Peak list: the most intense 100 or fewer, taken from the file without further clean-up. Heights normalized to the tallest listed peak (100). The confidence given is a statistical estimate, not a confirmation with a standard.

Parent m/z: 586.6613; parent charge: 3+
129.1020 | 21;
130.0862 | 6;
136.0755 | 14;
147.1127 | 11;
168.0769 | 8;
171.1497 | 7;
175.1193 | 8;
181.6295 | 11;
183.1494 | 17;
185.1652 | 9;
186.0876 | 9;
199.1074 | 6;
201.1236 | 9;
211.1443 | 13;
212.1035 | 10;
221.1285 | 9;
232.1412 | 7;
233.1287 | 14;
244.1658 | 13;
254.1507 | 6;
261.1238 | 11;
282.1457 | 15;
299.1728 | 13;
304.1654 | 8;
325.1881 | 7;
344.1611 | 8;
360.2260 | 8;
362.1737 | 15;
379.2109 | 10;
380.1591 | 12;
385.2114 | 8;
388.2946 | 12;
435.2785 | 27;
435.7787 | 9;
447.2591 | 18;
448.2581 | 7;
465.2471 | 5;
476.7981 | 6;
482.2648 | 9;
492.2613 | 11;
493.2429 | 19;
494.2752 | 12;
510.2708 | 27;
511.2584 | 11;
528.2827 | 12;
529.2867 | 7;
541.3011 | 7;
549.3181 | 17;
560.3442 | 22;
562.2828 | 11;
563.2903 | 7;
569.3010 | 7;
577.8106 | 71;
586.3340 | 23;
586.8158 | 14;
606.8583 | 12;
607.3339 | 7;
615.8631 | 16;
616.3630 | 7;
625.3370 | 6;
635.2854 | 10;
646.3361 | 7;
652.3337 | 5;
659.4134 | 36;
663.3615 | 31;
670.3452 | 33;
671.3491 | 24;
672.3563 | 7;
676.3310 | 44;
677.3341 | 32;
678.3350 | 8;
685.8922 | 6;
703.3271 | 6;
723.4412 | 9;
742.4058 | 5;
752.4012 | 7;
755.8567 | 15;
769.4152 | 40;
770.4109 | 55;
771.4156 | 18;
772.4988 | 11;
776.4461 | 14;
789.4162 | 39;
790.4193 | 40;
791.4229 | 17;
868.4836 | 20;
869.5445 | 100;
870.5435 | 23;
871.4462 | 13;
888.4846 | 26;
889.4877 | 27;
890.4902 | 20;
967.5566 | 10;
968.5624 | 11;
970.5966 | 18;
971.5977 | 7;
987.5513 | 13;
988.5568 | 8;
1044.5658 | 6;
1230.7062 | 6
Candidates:
  QGLAGTPYTPLVGDLKK: 0.99
Mods: none; Formula: C80H132N20O24; Theoretical neutral mass: 1756.9723 Da; Error: -5.8 ppm; Cleavages seen: 11 of 16; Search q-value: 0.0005; Order not fixed by the main ion series: Q1-G2, A4-T6, G13-D14, L15-K16
Peaks accounted for: 869.5445 (y8), 659.4134 (y6), 510.2708 (b6-H2O), 435.2785 (y8++), 870.5435 (y8 iso1), 560.3442 (y5), 129.1020 (y1-H2O), 970.5966 (y9), 615.8631 (y11++), 362.1737 (internal-TPY), 282.1457 (b3-NH3), 136.0755 (imm. Y), 299.1728 (b3), 871.4462 (b9-H2O), 388.2946 (y3), 528.2827 (b6), 606.8583 (y11-H2O++), 772.4988 (y7), 147.1127 (y1), 511.2584 (b6-NH3), 482.2648 (internal-PLVGD), 435.7787 (y8++ iso1), 186.0876 (b2), 385.2114 (internal-LVGD), 168.0769 (b2-H2O), 344.1611 (internal-TPY-H2O), 616.3630 (y11++ iso1), 607.3339 (y11-NH3++), 971.5977 (y9 iso1), 529.2867 (b6 iso1), 625.3370 (b7), 476.7981 (y9-H2O++), 685.8922 (y13-H2O++), 130.0862 (y1-NH3), 1230.7062 (y11)
Likely also present: KDSPLEVVVLNDSGGVK (3+), giving 360.2260 (y4), 447.2591 (y5), 541.3011 (b5), 562.2828 (y6), 670.3452 (b6), 676.3310 (y7), 769.4152 (b7), 789.4162 (y8), 868.4836 (b8), 888.4846 (y9), 967.5566 (b9), 987.5513 (y10)

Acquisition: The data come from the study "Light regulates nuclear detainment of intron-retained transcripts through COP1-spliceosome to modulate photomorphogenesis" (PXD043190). Sample source (organism): Arabidopsis thaliana. The sample: genotype: DCS3 overexpression (HA tag); treatment: immunoprecipitation bait DCS3 (HA tag). Proteolysis: trypsin. The mass spectrometer used was Orbitrap Fusion, with HCD as the fragmentation method.